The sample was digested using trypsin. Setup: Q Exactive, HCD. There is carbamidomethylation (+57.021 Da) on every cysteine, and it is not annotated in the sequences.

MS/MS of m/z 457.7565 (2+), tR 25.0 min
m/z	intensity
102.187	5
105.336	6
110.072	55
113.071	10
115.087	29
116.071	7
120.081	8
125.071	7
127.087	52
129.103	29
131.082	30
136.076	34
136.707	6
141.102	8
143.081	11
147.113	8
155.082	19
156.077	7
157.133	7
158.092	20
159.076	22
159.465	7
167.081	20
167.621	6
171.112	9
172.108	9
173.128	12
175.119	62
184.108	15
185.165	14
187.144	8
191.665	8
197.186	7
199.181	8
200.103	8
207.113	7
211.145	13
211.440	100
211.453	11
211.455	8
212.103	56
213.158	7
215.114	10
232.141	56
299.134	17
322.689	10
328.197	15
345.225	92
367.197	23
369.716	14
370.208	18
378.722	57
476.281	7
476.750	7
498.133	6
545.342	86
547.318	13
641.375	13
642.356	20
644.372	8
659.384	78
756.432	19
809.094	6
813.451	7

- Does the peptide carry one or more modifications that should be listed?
  Negative.

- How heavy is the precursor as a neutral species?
  The neutral mass is 913.498 Da, from (m/z − 1.00728) × 2.

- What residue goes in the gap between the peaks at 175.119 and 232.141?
  The gap equals 57.022 and corresponds to glycine (G), which has a residue mass of 57.021.

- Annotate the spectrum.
    175.119 y1 +R
  232.141 y2 +G
  345.225 y3 +I
  545.342 y5 +SI
  659.384 y6 +N
  756.432 y7 +P
  378.722 y7(2+)
  813.451 y8 +G
  159.076 b2 +TG
  158.092 y1-NH3
  215.114 y2-NH3
  328.197 y3-NH3
  641.375 y6-H2O
  642.356 y6-NH3
  369.716 y7-H2O(2+)
  370.208 y7-NH3(2+)
  131.082 a2
  127.087 internal GP-CO
  155.082 internal GP
  171.112 internal IG
  184.108 internal PN-CO
  212.103 internal PN
  299.134 internal PNS

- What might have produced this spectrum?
  TGPNSIIGR - 0.99

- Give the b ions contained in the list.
  b2.

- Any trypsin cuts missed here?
  Zero missed sites.

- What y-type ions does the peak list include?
  y1, y2, y3, y5, y6, y7 and y8.